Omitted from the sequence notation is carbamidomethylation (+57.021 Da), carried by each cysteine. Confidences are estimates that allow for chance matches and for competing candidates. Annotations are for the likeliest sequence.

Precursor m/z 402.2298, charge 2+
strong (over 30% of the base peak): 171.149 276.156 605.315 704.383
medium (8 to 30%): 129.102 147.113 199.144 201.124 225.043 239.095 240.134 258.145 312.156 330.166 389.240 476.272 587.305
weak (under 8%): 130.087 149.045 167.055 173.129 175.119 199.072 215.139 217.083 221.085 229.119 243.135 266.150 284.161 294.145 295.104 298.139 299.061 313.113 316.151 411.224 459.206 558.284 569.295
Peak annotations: 147.113 y1 +K | 276.156 y2 +E | 389.240 y3 +I | 476.272 y4 +S | 605.315 y5 +E | 704.383 y6 +V | 199.144 b2 +VV | 129.102 y1-H2O | 130.087 y1-NH3 | 258.145 y2-H2O | 587.305 y5-H2O | 171.149 a2 | 173.129 int(SI-CO) | 199.072 int(ES-H2O) | 201.124 int(SI) | 215.139 int(IE-CO) | 217.083 int(ES) | 229.119 int(VE) | 243.135 int(IE) | 298.139 int(VES-H2O) | 312.156 int(ESI-H2O) | 316.151 int(VES) | 330.166 int(ESI) | 459.206 int(ESIE)
Putative peptide: VVESIEK
Probability: 99%
Could also be: -
Theoretical neutral mass: 802.4436 Da | Precursor mass error: +1.8 ppm | Cleavages seen: 6 of 6 | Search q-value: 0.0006 | Specificity: one end was not made by the enzyme | Order not shown by the fragments: none

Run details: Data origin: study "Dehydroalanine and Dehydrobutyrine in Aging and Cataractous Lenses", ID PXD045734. The origin of the sample is Homo sapiens. Sample details: material: lens fiber cells; extract: urea-insoluble fraction; lens region: inner nucleus. For digestion, trypsin was used. Acquired on Q Exactive with HCD.